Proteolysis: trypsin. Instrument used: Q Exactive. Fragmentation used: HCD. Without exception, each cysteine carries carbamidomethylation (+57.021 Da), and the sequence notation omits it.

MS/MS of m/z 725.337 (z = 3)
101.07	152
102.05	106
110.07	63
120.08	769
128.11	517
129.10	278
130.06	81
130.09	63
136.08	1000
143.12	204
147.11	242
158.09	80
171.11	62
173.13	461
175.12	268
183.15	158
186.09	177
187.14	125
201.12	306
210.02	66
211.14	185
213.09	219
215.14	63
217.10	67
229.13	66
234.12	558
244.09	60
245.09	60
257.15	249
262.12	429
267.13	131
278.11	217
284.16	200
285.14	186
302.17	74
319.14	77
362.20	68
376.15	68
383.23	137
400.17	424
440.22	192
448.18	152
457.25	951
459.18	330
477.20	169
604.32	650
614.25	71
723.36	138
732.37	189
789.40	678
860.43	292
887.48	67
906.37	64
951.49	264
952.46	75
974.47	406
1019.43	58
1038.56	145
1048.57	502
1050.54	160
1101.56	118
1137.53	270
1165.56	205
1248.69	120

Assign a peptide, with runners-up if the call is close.
1. NFGEPDYTIYNAGQFPANR (99%)

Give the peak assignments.
Imm-Q 101.07, Imm-E 102.05, Imm-F 120.08, Imm-Y 136.08, y1-NH3 158.09, y1 175.12, internal-NA 186.09, internal-TI-CO 187.14, internal-PD 213.09, internal-TI 215.14, y4++ 229.13, a2 234.12, b2-NH3 245.09, b2 262.12, internal-YN 278.11, b3 319.14, internal-PDY 376.15, y4-NH3 440.22, b4 448.18, y4 457.25, internal-PDYT 477.20, y5 604.32, y6 732.37, y7 789.40, y8 860.43, b8-H2O 906.37, y9 974.47, b9-H2O 1019.43, y10 1137.53

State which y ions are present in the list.
y1, y4, y5, y6, y7, y8, y9 and y10.